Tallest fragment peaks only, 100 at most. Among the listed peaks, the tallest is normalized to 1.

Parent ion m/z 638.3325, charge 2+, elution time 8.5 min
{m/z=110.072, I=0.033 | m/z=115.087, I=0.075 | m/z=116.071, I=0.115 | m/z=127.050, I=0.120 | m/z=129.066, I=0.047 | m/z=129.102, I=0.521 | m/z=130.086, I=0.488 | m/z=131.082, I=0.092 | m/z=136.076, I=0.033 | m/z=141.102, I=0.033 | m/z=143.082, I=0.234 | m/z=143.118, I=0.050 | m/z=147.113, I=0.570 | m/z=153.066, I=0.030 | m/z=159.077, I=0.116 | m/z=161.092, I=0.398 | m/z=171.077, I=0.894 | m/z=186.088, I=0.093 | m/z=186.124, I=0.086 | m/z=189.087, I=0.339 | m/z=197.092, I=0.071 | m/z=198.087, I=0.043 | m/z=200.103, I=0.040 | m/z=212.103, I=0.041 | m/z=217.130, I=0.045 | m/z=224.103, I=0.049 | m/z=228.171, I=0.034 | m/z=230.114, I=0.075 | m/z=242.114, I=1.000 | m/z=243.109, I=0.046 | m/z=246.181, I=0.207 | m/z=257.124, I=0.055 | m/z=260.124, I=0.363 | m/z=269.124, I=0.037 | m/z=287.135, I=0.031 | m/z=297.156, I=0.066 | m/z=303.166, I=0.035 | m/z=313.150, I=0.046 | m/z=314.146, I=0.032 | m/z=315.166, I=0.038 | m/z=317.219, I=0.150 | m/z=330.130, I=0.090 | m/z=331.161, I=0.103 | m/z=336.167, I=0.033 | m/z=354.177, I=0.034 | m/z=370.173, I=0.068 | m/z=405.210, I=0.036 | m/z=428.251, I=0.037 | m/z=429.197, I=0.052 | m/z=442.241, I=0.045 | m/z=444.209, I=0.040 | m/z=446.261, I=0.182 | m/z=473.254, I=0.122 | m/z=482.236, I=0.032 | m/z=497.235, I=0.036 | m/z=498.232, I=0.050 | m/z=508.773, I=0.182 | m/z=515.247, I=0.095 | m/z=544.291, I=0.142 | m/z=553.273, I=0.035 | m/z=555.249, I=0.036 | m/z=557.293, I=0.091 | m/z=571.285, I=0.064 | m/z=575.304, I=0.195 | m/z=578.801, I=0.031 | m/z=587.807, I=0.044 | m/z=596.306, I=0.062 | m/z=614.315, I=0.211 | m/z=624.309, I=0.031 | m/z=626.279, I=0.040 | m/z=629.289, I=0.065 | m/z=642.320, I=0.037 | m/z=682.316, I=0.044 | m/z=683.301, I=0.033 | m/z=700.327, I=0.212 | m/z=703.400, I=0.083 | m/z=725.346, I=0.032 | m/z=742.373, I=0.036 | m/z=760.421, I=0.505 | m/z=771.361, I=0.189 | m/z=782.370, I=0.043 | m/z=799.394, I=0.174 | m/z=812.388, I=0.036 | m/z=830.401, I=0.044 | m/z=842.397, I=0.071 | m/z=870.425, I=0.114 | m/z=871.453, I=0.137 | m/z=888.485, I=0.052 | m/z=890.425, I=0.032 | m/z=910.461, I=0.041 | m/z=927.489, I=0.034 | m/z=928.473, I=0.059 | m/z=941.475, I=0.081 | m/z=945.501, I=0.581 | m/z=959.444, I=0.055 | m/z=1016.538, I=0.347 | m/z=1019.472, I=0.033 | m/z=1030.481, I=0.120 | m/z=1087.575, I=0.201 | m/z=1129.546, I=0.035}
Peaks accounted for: 147.113: y1 +K | 246.181: y2 +V | 317.219: y3 +A | 446.261: y4 +E | 575.304: y5 +E | 703.400: y6 +K | 760.421: y7 +G | 888.485: y8 +Q | 945.501: y9 +G | 473.254: y9++ | 1016.538: y10 +A | 508.773: y10++ | 1087.575: y11 +A | 544.291: y11++ | 587.807: y12++ +S | 189.087: b2 +TS | 260.124: b3 +A | 331.161: b4 +A | 830.401: b9 | 959.444: b10 +E | 1030.481: b11 +A | 1129.546: b12 +V | 129.102: y1-H2O | 130.086: y1-NH3 | 228.171: y2-H2O | 428.251: y4-H2O | 557.293: y5-H2O | 871.453: y8-NH3 | 927.489: y9-H2O | 928.473: y9-NH3 | 578.801: y12-H2O++ | 171.077: b2-H2O | 242.114: b3-H2O | 313.150: b4-H2O | 370.173: b5-H2O | 498.232: b6-H2O | 555.249: b7-H2O | 812.388: b9-H2O | 161.092: a2 | 303.166: a4 | 115.087: AA-CO internal | 129.066: AG internal | 131.082: SA-CO internal | 143.082: AA internal | 159.077: SA internal | 186.088: GQ internal | 186.124: GK internal | 200.103: AAG internal | 212.103: SAA-H2O internal | 230.114: SAA internal | 243.109: GQG internal | 257.124: AGQ internal | 287.135: SAAG internal | 297.156: GKE-H2O internal | 314.146: AGQG internal | 315.166: GKE internal | 330.130: EEA internal | 429.197: EEAV internal | 444.209: GKEE internal
Best match: TSAAGQGKEEAVK (confidence 99%)
Modifications: none; Monoisotopic mass: 1274.6466 Da; Share of listed intensity explained: 79%; Cleavages seen: 12 of 12; Species: Mus musculus; Order taken from the database: none

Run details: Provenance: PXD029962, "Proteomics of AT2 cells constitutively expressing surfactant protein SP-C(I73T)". Sample species: Mus musculus. Enzymatic digestion was performed using trypsin. Acquisition: HCD on Q Exactive HF.